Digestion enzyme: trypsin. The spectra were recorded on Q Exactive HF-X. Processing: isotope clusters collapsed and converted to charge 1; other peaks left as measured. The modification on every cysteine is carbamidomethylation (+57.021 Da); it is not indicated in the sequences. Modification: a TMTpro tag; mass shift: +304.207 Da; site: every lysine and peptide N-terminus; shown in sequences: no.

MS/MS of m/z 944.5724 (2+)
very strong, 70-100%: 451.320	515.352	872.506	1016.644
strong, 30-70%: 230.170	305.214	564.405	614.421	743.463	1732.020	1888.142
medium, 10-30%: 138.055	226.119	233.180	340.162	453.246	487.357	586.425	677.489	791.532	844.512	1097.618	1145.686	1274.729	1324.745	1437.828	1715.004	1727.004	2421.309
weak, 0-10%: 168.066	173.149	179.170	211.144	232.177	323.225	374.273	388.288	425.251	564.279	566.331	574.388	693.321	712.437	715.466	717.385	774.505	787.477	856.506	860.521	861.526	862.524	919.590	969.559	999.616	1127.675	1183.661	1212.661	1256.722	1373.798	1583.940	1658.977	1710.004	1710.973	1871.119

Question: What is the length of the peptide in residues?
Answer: 11 amino acid residues.

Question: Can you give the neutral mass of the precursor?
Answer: 1887.130 Da, where the mass equals 2 times (m/z − 1.00728).

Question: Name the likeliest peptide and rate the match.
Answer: PLVEEPQNLIK [0.99]

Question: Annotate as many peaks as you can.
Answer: 872.51 b5 | 451.32 y1 | 1016.64 y6 | 515.35 b2 | 614.42 b3 | 743.46 b4 | 1888.14 p | 564.41 y2 | 305.21 tag ion | 487.36 a2 | 791.53 y4 | 586.43 a3 | 677.49 y3 | 844.51 a5 | 1324.75 b9 | 453.25 internal PQNL | 340.16 internal PQN | 1274.73 y8 | 1437.83 b10 | 1145.69 y7 | 1097.62 b7 | 226.12 internal PQ | 1127.68 y7-H2O | 1373.80 y9 | 566.33 internal PQNLI | 715.47 a4 | 999.62 y6-NH3 | 374.27 a1 | 969.56 b6 | 919.59 y5 | 1256.72 y8-H2O | 774.51 y4-NH3

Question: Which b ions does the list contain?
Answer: b2, b3, b4, b5, b6, b7, b9 and b10.

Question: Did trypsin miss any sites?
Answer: It has none.

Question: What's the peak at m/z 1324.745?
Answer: The peak at m/z 1324.745 is the ion b9, which here means the first 9 residues (PLVEEPQNL), charge 1+.